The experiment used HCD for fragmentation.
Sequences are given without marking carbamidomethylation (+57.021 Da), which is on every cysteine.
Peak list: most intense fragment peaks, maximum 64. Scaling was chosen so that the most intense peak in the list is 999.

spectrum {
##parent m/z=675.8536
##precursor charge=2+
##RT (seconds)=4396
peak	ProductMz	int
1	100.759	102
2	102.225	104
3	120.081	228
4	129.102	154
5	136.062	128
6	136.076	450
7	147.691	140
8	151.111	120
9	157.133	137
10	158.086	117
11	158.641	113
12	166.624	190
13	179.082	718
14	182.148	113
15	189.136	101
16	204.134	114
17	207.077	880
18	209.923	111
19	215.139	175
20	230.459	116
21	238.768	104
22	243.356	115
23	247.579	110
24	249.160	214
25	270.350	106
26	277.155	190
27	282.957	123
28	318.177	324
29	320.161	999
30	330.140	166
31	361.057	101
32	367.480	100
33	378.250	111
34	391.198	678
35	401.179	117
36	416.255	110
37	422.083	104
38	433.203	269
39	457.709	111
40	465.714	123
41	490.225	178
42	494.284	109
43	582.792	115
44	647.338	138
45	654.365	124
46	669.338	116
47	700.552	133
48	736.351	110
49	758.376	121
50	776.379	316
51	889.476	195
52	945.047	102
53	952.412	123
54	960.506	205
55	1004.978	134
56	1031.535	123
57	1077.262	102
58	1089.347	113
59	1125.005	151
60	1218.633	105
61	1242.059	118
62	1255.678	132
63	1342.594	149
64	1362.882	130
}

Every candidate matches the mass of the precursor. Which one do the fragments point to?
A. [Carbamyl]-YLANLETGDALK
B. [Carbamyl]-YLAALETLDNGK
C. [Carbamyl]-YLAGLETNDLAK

B fits best.

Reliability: 99%
Labelled peaks:
y1-H2O: 129.102
imm. Y: 136.076
a1: 179.082
y2: 204.134
b1: 207.077
internal TL: 215.139
y3: 318.177
b2: 320.161
b3: 391.198
y4: 433.203
y6: 647.338
y7-H2O: 758.376
y7: 776.379
y9: 960.506
y10: 1031.535